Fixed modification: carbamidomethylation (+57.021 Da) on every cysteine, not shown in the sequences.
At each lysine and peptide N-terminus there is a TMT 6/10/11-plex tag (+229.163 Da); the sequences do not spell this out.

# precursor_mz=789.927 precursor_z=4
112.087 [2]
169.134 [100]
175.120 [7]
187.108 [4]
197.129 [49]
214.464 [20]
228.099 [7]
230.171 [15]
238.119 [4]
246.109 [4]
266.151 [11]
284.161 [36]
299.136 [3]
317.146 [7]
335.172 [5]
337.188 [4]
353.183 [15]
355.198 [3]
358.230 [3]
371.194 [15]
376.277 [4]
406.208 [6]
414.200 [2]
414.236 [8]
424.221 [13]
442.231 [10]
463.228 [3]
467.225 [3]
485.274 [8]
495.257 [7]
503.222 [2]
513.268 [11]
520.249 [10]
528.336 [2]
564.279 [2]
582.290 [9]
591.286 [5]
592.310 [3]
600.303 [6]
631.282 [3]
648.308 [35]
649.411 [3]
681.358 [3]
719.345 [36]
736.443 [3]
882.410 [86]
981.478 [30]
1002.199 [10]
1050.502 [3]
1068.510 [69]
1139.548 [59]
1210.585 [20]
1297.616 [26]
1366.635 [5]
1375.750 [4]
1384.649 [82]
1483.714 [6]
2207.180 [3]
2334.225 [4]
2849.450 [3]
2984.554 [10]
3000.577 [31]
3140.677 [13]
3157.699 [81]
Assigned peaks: y_1 +K (376.277), y_4 +SSV (649.411), y_5 +S (736.443), b_1 +Q (358.230), b_3 +AV (528.336), b_14 (2334.225), intact tag (230.171)
Likeliest peptide: QAVEMKNDKSEEEQSSSSVK (confidence 90%)
Formula: C121[13C]16H230N30[15N]4O47S
Calculated monoisotopic mass: 3155.6791 Da
Protein match: Heterogeneous nuclear ribonucleoproteins C1/C2 (HNRNPC, P07910)
Position in protein: 224-243
Taxon: Homo sapiens
Measured neutral mass: 3155.679 Da

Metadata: The sample was obtained from Homo sapiens. Sample details: strain: iPSC line with NKX2-1 GFP and SFTPC tdTomato reporters; material: iPSC-derived alveolar epithelial type 2 cells; genotype: doxycycline-inducible KRAS G12D in AAVS1; extract: whole proteome; tmt mix: doxycycline vs vehicle. Proteolytic enzyme: trypsin. MS/MS acquired on Q Exactive HF-X. The peak lists were processed by MaxQuant, which moves fragments of known charge to their 1+ m/z.